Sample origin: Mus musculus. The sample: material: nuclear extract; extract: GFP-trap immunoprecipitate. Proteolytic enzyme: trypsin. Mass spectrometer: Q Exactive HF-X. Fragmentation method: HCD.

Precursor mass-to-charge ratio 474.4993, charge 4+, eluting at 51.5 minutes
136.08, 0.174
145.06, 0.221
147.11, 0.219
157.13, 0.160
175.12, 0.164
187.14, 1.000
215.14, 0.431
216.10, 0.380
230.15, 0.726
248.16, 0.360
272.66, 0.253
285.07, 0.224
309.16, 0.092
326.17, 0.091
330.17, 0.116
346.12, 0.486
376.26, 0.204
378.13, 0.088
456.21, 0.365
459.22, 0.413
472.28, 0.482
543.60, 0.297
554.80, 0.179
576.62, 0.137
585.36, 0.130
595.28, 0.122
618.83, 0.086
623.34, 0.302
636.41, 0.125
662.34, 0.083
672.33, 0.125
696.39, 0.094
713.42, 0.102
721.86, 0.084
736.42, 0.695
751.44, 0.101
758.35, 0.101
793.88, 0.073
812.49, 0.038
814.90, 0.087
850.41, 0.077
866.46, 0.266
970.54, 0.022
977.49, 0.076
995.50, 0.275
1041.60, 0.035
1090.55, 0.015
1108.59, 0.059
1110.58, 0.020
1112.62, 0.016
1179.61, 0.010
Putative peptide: SKNEISGALEDDFLKTK
Conf.: 0.99
Formula: C82H135N21O30; Error: -0.1 ppm; Matched intensity: 36%; Bond coverage: 12 of 16; From protein: NKAP domain containing 1 (Nkapd1, E9PUQ3); Precursor neutral mass: 1893.968 Da; Order not fixed by the main ion series: S1-N3, G7-A8, F13-L14
Interpreted peaks:
y1: 147.11
y2: 248.16
y3: 376.26
y5: 636.41
y6: 751.44
y7: 866.46
y8: 995.50
y9: 1108.59
y9^2+: 554.80
y11^2+: 618.83
y12^2+: 662.34
b3: 330.17
b4: 459.22
y2-H2O: 230.15
y8-H2O: 977.49
internal-SGA: 216.10
internal-DDF: 378.13